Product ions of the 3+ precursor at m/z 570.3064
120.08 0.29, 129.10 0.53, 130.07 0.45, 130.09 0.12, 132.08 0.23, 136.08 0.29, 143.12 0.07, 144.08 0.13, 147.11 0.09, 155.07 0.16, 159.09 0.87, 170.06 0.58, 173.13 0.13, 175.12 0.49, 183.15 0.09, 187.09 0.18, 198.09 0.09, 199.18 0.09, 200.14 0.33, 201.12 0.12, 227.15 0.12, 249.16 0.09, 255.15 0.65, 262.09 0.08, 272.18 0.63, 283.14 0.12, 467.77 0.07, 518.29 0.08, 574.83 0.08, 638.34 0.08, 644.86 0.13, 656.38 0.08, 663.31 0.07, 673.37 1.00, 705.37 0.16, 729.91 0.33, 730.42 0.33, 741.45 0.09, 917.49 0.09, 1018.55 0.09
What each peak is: {"175.12": "y1 +R", "467.77": "y7 2+", "518.29": "y8 2+ +T", "574.83": "y9 2+ +L", "705.37": "y12 2+ +GGM(+15.99)", "656.38": "y5-NH3", "917.49": "y7-NH3", "1018.55": "y8-NH3", "673.37": "y12-CH4SO 2+", "272.18": "a2", "262.09": "internal GGM(+15.99)", "120.08": "imm. F", "159.09": "imm. W"}
Putative IDs:
1. WLGGM(+15.99)LTNFQTIRR - 90%
Mods: oxidation on M5
Formula: C76H121N23O20S
Calculated mass: 1707.8879 Da
Bond coverage: 5 of 13
Protein: Small ribosomal subunit protein uS2 (rpsB, A0A0K2GB56)
Location: 96-109
Species: Nitrospira moscoviensis
Stretches of unproven order: W1-L2, G3-M5, N8-R13

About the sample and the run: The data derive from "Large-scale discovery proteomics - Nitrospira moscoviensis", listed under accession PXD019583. Sample species: Nitrospira moscoviensis. Experimental condition: strain: M-1; genome: NZ_CP011801.1; material: cells; medium: NOB mineral salts medium with nitrite; setting: membrane bioreactor, steady state; extract: membrane protein fraction (DDM solubilised). The proteins had been digested by trypsin. Instrument of acquisition: Q Exactive.